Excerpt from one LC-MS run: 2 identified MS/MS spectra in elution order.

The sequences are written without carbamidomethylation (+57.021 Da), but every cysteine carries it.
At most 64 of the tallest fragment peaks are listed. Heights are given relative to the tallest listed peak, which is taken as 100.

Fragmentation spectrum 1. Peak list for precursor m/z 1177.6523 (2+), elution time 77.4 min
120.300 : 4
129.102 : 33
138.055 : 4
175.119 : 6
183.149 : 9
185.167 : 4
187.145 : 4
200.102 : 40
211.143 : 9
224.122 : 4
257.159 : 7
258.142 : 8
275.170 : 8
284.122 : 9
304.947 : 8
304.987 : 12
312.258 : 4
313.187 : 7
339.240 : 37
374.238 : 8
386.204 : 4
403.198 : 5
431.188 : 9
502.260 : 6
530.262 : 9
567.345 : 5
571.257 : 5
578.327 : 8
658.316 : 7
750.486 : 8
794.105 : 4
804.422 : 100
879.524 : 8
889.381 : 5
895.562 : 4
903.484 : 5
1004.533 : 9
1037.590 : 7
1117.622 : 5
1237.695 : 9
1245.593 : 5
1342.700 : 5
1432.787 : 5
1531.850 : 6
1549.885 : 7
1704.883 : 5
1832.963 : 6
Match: AQLPLKVEVEEITVPEGFVQK as its M+1 isotope (99%)
Molecular formula: C108H177N25O33
Monoisotopic mass: 2352.2941 Da
Share of listed intensity explained: 75%
Assignments: y2 +QK 275.170, y3 +V 374.238, y5 +GF 578.327, y7 +PE 804.422, y8 +V 903.484, y9 +T 1004.533, y10 +I 1117.622, b2 +AQ 200.102, b3 +L 313.187, b7 750.486, b8 +E 879.524, b14 1549.885, y1-H2O 129.102, y2-H2O 257.159, y2-NH3 258.142, b13-H2O 1432.787, b14-H2O 1531.850, internal LP-CO 183.149, internal LP 211.143, internal PEG 284.122, internal PLK 339.240, internal PEGF 431.188, internal PEGFV 530.262, internal PLKVE 567.345, internal PEGFVQ 658.316

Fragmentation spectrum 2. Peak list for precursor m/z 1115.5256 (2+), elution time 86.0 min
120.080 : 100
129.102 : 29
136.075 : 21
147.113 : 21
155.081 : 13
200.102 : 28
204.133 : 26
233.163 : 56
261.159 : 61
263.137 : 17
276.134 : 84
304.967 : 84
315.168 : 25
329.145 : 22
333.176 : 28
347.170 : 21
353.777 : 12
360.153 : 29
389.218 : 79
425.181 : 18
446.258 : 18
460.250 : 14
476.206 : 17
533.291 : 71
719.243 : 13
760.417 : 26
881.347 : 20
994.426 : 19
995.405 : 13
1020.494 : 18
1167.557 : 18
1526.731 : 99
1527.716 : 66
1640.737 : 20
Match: IFQAENPFDFMENISLEGK as its M+1 isotope (99%)
Molecular formula: C101H149N23O32S
Monoisotopic mass: 2228.0460 Da
Share of listed intensity explained: 74%
Protein's organism: Mus musculus
Assignments: y1 +K 147.113, y2 +G 204.133, y3 +E 333.176, y4 +L 446.258, y5 +S 533.291, y7 +NI 760.417, y9 +ME 1020.494, y10 +F 1167.557, y13 +PFD 1526.731, y14 +N 1640.737, b2 +IF 261.159, b3 +Q 389.218, b4 +A 460.250, y1-H2O 129.102, y3-H2O 315.168, a2 233.163, internal QA 200.102, internal FQ 276.134, internal QAE 329.145, internal FQA 347.170, internal PFD 360.153, imm. F 120.080

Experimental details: In terms of species, the sample is from Mus musculus. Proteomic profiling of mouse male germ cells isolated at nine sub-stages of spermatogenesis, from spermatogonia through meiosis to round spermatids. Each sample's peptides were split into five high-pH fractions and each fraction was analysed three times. Recorded for this sample: material: male germ cells; fraction: fraction 3. The protease here was trypsin. Instrument: Q Exactive HF; fragmentation: HCD.